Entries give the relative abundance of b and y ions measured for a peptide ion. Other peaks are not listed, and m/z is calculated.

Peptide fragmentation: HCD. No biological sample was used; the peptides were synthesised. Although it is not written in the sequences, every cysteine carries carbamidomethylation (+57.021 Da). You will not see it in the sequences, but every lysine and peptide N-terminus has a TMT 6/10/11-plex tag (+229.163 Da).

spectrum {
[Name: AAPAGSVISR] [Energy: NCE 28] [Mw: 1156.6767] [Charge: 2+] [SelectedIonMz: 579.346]
m/z I assignment
175.119 400 y1
262.151 60 y2
301.207 609 b1
372.244 999 b2
375.235 20 y3
429.246 20 y9++
540.334 50 b4
561.336 40 y5
597.356 50 b5
618.357 30 y6
684.388 210 b6
689.394 40 y7
783.456 300 b7
786.447 639 y8
857.484 290 y9
896.540 150 b8
983.572 130 b9
}

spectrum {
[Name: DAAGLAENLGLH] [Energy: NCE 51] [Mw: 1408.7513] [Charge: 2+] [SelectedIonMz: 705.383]
m/z I assignment
156.077 999 y1
269.161 40 y2
326.182 20 y3
345.197 290 b1
416.234 180 b2
487.271 160 b3
544.293 430 b4
657.377 200 b5
728.414 100 b6
857.457 40 b7
971.500 20 b8
}

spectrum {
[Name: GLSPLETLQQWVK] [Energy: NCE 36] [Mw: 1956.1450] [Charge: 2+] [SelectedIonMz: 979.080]
m/z I assignment
287.192 430 b1
376.276 999 y1
400.276 440 b2
475.344 589 y2
487.308 989 b3
661.423 519 y3
697.445 260 b5
789.482 330 y4
826.487 410 b6
917.541 310 y5
927.535 330 b7
1040.619 300 b8
1168.677 250 b9
1296.736 210 b10
1470.852 200 y10
}

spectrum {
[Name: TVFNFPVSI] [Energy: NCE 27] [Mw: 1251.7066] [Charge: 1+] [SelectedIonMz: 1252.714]
m/z I assignment
331.218 60 b1
415.255 80 y4
430.286 160 b2
562.324 40 y5
577.355 170 b3
691.398 400 b4
823.435 10 y7
838.466 999 b5
935.519 40 b6
1034.587 180 b7
1121.619 130 b8
}

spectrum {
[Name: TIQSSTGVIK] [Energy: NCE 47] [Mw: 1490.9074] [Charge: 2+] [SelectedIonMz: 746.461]
m/z I assignment
331.218 999 b1
376.276 579 y1
444.302 360 b2
489.360 210 y2
572.361 330 b3
588.428 50 y3
645.450 100 y4
659.393 150 b4
746.425 60 b5
833.529 60 y6
847.472 110 b6
904.494 170 b7
920.561 80 y7
}

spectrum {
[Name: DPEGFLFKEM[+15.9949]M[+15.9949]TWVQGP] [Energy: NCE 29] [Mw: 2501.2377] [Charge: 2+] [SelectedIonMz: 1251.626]
m/z I assignment
116.071 20 y1
301.151 110 y3
345.197 999 b1
400.219 40 y4
571.292 140 b3
628.314 50 b4
696.900 40 b8++
761.421 60 b9++
775.382 80 b5
834.939 50 b10++
888.466 80 b6
908.457 40 b11++
958.981 80 b12++
1035.535 80 b7
1052.020 370 b13++
1079.531 120 y16++
1101.554 879 b14++
1165.584 769 b15++
1194.094 589 b16++
1521.835 70 b9
}

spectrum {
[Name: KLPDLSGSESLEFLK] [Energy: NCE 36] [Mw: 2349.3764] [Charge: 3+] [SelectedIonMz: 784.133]
m/z I assignment
294.218 48 b1++
350.760 95 b2++
376.276 714 y1
456.800 999 b4++
489.360 333 y2
513.342 143 b5++
556.858 190 b6++
585.368 143 b7++
587.428 143 b1
628.884 238 b8++
636.428 428 y3
693.406 428 b9++
700.512 95 b2
736.922 523 b10++
765.471 619 y4
793.464 190 b11++
857.985 333 b12++
878.555 143 y5
912.592 143 b4
931.519 143 b13++
965.587 238 y6
1094.630 143 y7
1238.683 95 y9
1325.715 95 y10
1438.799 95 y11
}

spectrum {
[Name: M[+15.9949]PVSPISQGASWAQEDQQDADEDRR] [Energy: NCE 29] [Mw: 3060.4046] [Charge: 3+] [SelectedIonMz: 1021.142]
m/z I assignment
166.114 42 y2++
175.119 351 y1
288.148 149 y4++
331.220 797 y2
377.206 510 b1
381.180 680 y6++
438.694 32 y7++
446.247 74 y3
502.723 53 y8++
566.753 946 y9++
573.327 96 b3
575.290 319 y4
624.266 149 y10++
660.359 191 b4
688.787 42 y11++
761.354 255 y6
788.335 53 y13++
870.496 181 b6
881.375 42 y14++
924.891 32 y15++
957.528 117 b7
1052.949 42 y18++
1085.586 64 b8
1096.465 74 y19++
1132.498 138 y9
1201.534 213 y21++
1213.645 85 b10
1245.050 191 y22++
1294.584 53 y23++
1300.677 74 b11
1343.110 999 y24++
1486.756 64 b12
1557.793 42 b13
1929.921 42 b16
}

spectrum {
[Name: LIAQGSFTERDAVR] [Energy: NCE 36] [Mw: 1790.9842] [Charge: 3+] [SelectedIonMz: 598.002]
m/z I assignment
175.119 999 y1
308.680 266 y5++
343.254 400 b1
345.224 733 y3
456.338 400 b2
460.251 133 y4
527.375 466 b3
655.434 200 b4
666.877 67 b10++
668.834 266 y12++
712.456 200 b5
724.391 733 b11++
725.376 533 y13++
759.909 400 b12++
799.488 200 b6
809.444 400 b13++
}

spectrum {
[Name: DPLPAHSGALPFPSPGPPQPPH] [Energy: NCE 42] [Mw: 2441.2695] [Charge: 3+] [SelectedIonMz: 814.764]
m/z I assignment
156.077 599 y1
253.130 430 y2
288.150 20 y5++
336.677 60 y6++
345.197 709 b1
350.182 919 y3
413.714 30 y8++
430.745 310 b6++
442.250 200 b2
474.261 230 b7++
478.241 40 y4
502.772 440 b8++
538.290 340 b9++
555.334 839 b3
575.294 50 y5
594.832 100 b10++
652.387 120 b4
672.346 260 y6
723.424 999 b5
729.368 50 y7
826.421 150 y8
860.483 50 b6
1004.536 40 b8
1010.505 50 y10
1075.573 50 b9
1188.657 30 b10
1254.627 30 y12
}

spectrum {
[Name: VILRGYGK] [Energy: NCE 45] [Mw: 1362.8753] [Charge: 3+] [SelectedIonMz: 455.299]
m/z I assignment
329.239 999 b1
356.258 50 b4++
376.276 180 y1
384.768 10 b5++
405.245 20 y5++
433.297 579 y2
442.323 799 b2
461.787 20 y6++
494.811 20 b7++
518.329 50 y7++
555.407 200 b3
596.361 150 y3
653.382 320 y4
}

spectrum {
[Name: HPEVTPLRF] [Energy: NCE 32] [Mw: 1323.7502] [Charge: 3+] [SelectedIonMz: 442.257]
m/z I assignment
166.086 10 y1
184.118 40 b1++
232.645 20 b2++
266.666 100 y4++
297.166 480 b3++
317.190 20 y5++
322.187 20 y2
346.700 70 b4++
367.229 999 b1
397.224 50 b5++
435.271 70 y3
464.282 10 b2
479.771 50 y8++
532.324 729 y4
593.324 290 b3
633.372 420 y5
692.393 60 b4
732.440 470 y6
793.441 20 b5
861.483 230 y7
958.536 40 y8
}